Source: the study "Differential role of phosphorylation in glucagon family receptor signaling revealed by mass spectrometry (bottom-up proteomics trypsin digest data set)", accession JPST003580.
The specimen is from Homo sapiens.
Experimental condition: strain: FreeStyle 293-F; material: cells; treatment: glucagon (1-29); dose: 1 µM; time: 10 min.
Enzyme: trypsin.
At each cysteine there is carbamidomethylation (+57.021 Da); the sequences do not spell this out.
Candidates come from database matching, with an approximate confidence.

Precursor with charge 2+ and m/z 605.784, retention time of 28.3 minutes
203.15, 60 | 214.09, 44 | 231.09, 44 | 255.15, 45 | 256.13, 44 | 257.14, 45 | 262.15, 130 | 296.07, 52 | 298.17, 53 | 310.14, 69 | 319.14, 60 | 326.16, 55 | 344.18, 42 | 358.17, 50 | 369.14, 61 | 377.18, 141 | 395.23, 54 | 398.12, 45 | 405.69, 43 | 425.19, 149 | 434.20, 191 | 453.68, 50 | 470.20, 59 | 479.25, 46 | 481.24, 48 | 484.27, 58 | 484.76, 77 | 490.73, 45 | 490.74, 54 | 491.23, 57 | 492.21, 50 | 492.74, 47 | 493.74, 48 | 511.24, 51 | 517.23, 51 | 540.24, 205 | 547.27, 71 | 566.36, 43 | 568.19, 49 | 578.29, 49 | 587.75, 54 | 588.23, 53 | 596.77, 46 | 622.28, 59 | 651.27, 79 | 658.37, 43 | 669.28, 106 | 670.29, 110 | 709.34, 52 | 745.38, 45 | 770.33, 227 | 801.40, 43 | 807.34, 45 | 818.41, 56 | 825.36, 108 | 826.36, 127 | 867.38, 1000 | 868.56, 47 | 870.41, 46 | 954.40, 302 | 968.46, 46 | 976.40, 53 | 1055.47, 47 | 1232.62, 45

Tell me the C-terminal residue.
Arginine (R)

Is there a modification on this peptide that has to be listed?
No reportable modification.

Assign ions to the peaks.
- 377.18: y3
- 540.24: y4
- 669.28: y5
- 770.33: y6
- 867.38: y7
- 434.20: y7²⁺
- 490.74: y8²⁺
- 231.09: b2
- 344.18: b3
- 651.27: y5-H2O
- 425.19: y7-H2O²⁺
- 596.77: parent-H2O²⁺

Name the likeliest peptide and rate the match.
ETLPTEYDSR
Conf.: 99%